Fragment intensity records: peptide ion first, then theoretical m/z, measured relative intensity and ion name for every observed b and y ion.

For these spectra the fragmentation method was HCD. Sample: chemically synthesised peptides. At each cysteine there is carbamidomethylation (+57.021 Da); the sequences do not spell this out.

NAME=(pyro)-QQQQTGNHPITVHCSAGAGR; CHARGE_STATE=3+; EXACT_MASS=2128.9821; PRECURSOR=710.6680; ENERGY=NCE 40
ProductMz	rel_int	assignment
175.12	0.66	y1
232.14	0.05	y2
240.10	0.86	b2
303.18	0.05	y3
360.20	0.22	y4
368.16	0.48	b3
408.18	0.32	y8^2
431.24	0.25	y5
496.22	0.09	b4
508.24	0.10	y10^2
518.27	0.58	y6
597.26	0.05	b5
613.31	0.25	y12^2
678.30	1.00	y7
767.37	0.04	y15^2
815.36	0.70	y8
905.39	0.10	b8
914.43	0.24	y9
1015.47	0.41	y10
1128.56	0.20	y11
1216.57	0.07	b11
1225.61	0.80	y12

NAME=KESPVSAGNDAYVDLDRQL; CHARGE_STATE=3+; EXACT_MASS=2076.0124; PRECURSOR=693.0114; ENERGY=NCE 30
ProductMz	rel_int	assignment
132.10	0.06	y1
258.14	0.03	b2
260.16	0.02	y2
266.15	0.02	y4^2
345.18	0.07	b3
416.26	0.14	y3
429.74	0.01	y7^2
435.72	0.02	b9^2
442.23	0.01	b4
493.23	0.17	b10^2
511.27	0.01	y8^2
528.75	0.08	b11^2
531.29	0.25	y4
541.30	0.20	b5
610.28	0.08	b12^2
628.33	0.10	b6
644.37	0.37	y5
699.37	0.12	b7
756.39	0.05	b8
759.40	1.00	y6
858.47	0.64	y7
870.43	0.04	b9
909.44	0.05	b17^2
973.47	0.04	b18^2
985.46	0.14	b10
1021.53	0.28	y8
1056.50	0.35	b11
1092.57	0.05	y9
1219.56	0.14	b12

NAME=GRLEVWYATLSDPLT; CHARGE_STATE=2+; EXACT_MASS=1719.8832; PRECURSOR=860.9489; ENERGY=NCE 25
ProductMz	rel_int	assignment
233.15	0.03	y2
330.20	1.00	y3
445.23	0.16	y4
456.26	0.04	b4
532.26	0.09	y5
538.78	0.04	b9^2
555.32	0.12	b5
595.32	0.02	b10^2
638.84	0.02	b11^2
645.35	0.09	y6
696.35	0.06	b12^2
741.40	0.13	b6
744.88	0.20	b13^2
746.39	0.09	y7
801.42	0.09	b14^2
817.43	0.05	y8
904.47	0.14	b7
975.50	0.16	b8
980.49	0.04	y9
1076.55	0.14	b9
1166.57	0.03	y10
1189.64	0.21	b10
1276.67	0.13	b11
1391.70	0.60	b12